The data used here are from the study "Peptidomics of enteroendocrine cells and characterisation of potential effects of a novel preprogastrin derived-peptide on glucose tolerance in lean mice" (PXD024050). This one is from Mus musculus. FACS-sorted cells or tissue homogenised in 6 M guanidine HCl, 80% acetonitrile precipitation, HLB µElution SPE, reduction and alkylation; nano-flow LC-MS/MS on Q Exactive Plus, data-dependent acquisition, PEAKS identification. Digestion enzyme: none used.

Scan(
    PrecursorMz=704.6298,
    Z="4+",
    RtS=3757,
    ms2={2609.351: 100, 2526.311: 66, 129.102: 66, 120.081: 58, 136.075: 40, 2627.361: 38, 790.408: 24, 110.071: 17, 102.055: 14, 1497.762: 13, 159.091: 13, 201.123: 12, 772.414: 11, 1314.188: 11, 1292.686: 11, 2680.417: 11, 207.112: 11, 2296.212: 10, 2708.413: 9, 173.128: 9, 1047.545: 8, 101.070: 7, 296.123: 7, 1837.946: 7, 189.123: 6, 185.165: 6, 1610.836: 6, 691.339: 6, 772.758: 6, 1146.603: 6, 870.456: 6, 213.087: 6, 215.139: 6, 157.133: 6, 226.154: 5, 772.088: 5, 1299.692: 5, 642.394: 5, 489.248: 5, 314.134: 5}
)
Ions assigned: 189.12 y(2) +VA | 691.34 b(5) | 790.41 b(6) +V | 1047.55 b(8) +KE | 1146.60 b(9) +V | 1497.76 b(12) +STY | 1610.84 b(13) +I | 772.09 b(19) 3+ | 2526.31 b(21) +PD | 2627.36 b(22) +T | 1314.19 b(22) 2+ | 2296.21 b(19)-H2O | 2609.35 b(22)-H2O | 2708.41 b(23)-H2O | 173.13 internal-TV-CO | 201.12 internal-TV | 213.09 internal-PD | 296.12 internal-PDT-H2O | 314.13 internal-PDT | 102.06 imm. E | 136.08 imm. Y
Candidate sequences:
1. RYEEIVKEVSTYIKKIGYNPDTVA 0.90
Modifications: none
Molecular formula: C128H203N31O40
Calculated mass: 2814.4804 Da
Bond coverage: 9 of 23
Measured neutral mass: 2814.490 Da